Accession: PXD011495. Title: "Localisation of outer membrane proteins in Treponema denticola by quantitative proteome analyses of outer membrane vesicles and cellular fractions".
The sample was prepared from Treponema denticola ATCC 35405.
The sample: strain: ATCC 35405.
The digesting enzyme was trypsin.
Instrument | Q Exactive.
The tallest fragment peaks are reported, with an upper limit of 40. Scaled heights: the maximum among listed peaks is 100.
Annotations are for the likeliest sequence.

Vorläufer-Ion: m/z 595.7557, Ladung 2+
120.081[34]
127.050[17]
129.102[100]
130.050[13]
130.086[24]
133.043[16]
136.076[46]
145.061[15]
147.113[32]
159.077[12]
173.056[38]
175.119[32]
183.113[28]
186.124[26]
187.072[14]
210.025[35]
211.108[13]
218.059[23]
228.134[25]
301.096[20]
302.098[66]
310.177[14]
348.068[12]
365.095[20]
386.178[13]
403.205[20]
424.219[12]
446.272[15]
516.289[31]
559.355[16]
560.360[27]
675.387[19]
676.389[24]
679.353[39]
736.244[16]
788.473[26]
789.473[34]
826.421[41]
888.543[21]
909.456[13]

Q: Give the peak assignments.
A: 136.076: imm Y; 826.421: y6+; 679.353: y5+; 120.081: imm F; 175.119: y1+; 516.289: y4+; 218.059: b2+; 301.096: b3-CH4SO+; 403.205: y3+; 365.095: b3+; 133.043: a1+; 909.456: y7-CH4SO+; 386.178: y3-NH3+

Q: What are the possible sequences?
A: C(cam)GM(ox)FYINNR (very strong)

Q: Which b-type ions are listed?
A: b2 and b3.

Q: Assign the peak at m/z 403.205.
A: The m/z 403.205 peak is y3+, meaning the last 3 residues (NNR), charge 1+.

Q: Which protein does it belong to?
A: Small ribosomal subunit protein uS2 (rpsB, Q73K75), residues 87 to 95.